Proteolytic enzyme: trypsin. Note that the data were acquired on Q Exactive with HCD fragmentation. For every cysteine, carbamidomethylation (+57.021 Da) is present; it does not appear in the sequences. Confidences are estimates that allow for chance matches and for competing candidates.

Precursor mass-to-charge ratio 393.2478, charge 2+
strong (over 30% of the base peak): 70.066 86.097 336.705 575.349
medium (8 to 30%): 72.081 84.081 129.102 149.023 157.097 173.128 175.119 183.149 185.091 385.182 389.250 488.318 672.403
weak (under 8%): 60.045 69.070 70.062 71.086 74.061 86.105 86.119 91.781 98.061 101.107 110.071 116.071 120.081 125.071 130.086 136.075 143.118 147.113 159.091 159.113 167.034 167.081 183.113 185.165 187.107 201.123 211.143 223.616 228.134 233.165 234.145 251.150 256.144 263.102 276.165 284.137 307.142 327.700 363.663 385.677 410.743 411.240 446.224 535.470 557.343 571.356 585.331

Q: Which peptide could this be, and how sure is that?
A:
  LPSVLTR (99%)

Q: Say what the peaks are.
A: 60.045 (S immonium), 70.066 (P immonium), 72.081 (V immonium), 74.061 (T immonium), 86.097 (L/I immonium), 157.097 (int PS-CO), 159.113 (int SV-CO), 167.081 (int PS-H2O), 175.119 (y1+), 183.149 (a2+), 185.091 (int PS), 187.107 (int SV), 211.143 (b2+), 276.165 (y2+), 327.700 (y6-H2O++), 336.705 (y6++), 389.250 (y3+), 488.318 (y4+), 557.343 (y5-H2O+), 575.349 (y5+), 672.403 (y6+)